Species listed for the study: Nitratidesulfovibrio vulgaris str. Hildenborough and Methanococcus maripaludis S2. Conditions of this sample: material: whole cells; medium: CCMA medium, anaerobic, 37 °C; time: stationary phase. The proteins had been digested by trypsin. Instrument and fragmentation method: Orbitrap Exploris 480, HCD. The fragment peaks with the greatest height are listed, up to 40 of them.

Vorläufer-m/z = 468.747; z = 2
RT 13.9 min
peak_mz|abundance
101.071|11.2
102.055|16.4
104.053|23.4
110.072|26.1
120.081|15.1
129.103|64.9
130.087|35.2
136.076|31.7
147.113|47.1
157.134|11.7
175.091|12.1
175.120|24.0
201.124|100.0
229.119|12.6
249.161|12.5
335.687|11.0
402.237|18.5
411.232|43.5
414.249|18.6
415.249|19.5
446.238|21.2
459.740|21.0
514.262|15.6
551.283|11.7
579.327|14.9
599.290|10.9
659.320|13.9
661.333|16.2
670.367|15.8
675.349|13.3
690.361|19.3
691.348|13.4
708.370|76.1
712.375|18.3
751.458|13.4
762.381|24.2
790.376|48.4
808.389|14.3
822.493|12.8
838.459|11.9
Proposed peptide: DLERFEK - 0.99
PTMs: none
Theoretical neutral mass: 935.4712 Da
Intensity explained: 61%
Bonds covered: 6 of 6
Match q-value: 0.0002
Species: Methanococcus maripaludis
Observed mass: 935.479 Da
Residues whose order the peaks leave open: none
Assignments: 102.055 immonium E, 120.081 immonium F, 129.103 y1-H2O, 130.087 y1-NH3, 147.113 y1, 201.124 a2, 229.119 b2, 411.232 y6 2+, 459.740 prec-H2O 2+, 514.262 b4, 579.327 y4, 661.333 b5, 690.361 y5-H2O, 691.348 y5-NH3, 708.370 y5, 762.381 a6, 790.376 b6